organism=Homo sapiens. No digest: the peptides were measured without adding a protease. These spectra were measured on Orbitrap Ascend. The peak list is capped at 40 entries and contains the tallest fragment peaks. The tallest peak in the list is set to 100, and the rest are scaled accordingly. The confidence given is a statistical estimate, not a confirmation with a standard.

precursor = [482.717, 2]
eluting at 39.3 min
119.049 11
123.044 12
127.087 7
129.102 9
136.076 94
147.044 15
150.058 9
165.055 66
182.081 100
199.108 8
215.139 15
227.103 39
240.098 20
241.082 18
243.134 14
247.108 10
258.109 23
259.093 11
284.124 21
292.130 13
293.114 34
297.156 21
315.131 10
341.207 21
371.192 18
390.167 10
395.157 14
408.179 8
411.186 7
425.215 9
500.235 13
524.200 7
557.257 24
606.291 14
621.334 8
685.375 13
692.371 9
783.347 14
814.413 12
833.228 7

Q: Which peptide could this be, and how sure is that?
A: IEQEGPEY
ID confidence: 98%
Next best: nothing close

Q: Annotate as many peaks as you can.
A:
* 136.076 = Imm-Y
* 182.081 = y_1
* 199.108 = internal-PE-CO
* 215.139 = a_2
* 227.103 = internal-PE
* 240.098 = internal-EQ-H2O
* 243.134 = b_2
* 258.109 = internal-EQ
* 284.124 = internal-EGP
* 293.114 = y_2-H2O
* 315.131 = internal-QEG
* 371.192 = b_3
* 390.167 = y_3-H2O
* 408.179 = y_3
* 500.235 = b_4
* 557.257 = b_5
* 783.347 = b_7

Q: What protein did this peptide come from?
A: HLA class I histocompatibility antigen, A alpha chain (HLA-A, P04439), residues 76 to 83; the same sequence is also encoded elsewhere (other genes: 1).

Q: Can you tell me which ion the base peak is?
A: The signal at m/z 182.081 is annotated y_1: the last residue (Y), charge 1+.